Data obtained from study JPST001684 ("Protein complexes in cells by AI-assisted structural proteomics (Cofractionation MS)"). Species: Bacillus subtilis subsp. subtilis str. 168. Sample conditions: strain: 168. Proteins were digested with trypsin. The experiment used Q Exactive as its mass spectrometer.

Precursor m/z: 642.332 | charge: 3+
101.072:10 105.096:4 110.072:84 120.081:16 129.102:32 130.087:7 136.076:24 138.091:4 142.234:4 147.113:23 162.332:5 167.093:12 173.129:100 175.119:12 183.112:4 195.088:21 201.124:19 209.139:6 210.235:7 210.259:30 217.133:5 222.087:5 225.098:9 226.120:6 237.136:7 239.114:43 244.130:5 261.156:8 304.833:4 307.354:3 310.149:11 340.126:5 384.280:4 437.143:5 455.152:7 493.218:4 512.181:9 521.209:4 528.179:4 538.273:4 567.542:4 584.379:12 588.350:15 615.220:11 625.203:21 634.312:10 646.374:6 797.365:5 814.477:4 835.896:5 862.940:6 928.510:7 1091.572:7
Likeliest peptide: TVYGYHIYNPAGELSIK (strong, 90%)
Explained intensity: 48% | Source protein: Putative acyl-CoA thioesterase YneP (yneP, Q45061) | Location: 88-104 | Neutral mass: 1923.974 Da | Residues whose order the peaks leave open: T1-V2, Y3-I7, P10-A11, G12-I16
Annotation:
- 173.129: a_2
- 110.072: Imm-H
- 129.102: y_1-18
- 136.076: Imm-Y
- 147.113: y_1
- 201.124: b_2
- 130.087: y_1-17
- 928.510: y_9
- 1091.572: y_10
- 862.940: y_15^2
- 646.374: y_6
- 226.120: int PAG
- 814.477: y_8
- 183.112: b_2-18